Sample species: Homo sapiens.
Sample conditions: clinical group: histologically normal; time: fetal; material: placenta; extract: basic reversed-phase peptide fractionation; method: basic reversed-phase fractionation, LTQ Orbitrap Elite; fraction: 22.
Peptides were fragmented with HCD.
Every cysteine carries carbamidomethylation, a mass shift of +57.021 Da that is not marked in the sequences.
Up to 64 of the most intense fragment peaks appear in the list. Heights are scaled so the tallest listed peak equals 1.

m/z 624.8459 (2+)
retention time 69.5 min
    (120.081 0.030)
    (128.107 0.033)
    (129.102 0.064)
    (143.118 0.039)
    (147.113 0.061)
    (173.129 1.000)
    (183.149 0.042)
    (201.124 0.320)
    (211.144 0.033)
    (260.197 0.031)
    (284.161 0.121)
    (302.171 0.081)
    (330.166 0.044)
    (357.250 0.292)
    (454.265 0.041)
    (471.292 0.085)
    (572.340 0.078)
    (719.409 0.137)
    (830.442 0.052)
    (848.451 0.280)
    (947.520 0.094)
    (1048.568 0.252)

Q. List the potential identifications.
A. TVTVQ[+0.9840]FTNPLK
Assignment confidence: very strong, 99%
Other possibilities: nothing close

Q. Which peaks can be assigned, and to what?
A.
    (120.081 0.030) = F immonium
    (128.107 0.033) = unknown
    (129.102 0.064) = y1-H2O+
    (143.118 0.039) = unknown
    (147.113 0.061) = y1+
    (173.129 1.000) = a2+
    (183.149 0.042) = internal PL-CO
    (201.124 0.320) = b2+
    (211.144 0.033) = internal PL
    (260.197 0.031) = y2+
    (284.161 0.121) = b3-H2O+
    (302.171 0.081) = b3+
    (330.166 0.044) = internal TVQ[+0.9840]
    (357.250 0.292) = y3+
    (454.265 0.041) = y4-NH3+
    (471.292 0.085) = y4+
    (572.340 0.078) = y5+
    (719.409 0.137) = y6+
    (830.442 0.052) = y7-H2O+
    (848.451 0.280) = y7+
    (947.520 0.094) = y8+
    (1048.568 0.252) = y9+